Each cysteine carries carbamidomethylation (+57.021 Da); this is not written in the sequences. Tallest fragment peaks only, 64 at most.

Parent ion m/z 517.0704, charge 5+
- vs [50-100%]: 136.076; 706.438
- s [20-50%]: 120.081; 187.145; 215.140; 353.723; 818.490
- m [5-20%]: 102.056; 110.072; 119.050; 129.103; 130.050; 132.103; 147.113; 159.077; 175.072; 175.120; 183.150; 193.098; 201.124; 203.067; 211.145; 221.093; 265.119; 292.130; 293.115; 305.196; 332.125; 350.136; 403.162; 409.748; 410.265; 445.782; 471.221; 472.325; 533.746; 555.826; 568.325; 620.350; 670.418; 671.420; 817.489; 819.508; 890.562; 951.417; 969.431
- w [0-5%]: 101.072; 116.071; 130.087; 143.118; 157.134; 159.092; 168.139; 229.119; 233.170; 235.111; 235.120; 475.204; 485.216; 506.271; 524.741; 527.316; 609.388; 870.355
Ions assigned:
136.076: immonium Y
706.438: y6
353.723: y6++
292.130: int. GYA
102.056: immonium E
175.072: a2
183.150: int. PI-CO
221.093: int. GY
969.431: b10
555.826: y10++
305.196: y5++
175.120: y1
193.098: int. GY-CO
203.067: b2
472.325: y4
533.746: b11++
110.072: immonium H
211.145: int. PI
332.125: int. YEG-H2O
201.124: int. VT
445.782: y8++
293.115: int. YE
410.265: y7++
265.119: int. YE-CO
890.562: y8
350.136: int. YEG
951.417: b10-H2O
620.350: y11++
485.216: b10++
609.388: y5
524.741: b11-H2O++
870.355: b9
527.316: y9++
235.120: int. PH
235.111: int. YA
Top candidate: DSGDGVTHTVPIYEGYALPHAILR
Match confidence: 0.99
Modifications: none; Elemental formula: C116H177N31O36; Precursor error: +7.1 ppm; Matched intensity: 60%; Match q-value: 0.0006

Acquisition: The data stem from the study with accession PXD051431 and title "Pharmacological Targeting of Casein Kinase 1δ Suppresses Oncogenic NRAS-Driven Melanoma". Sampled organism(s): Homo sapiens. Cleaved with trypsin. Mass spectrometer: Q Exactive. Fragmentation method: HCD.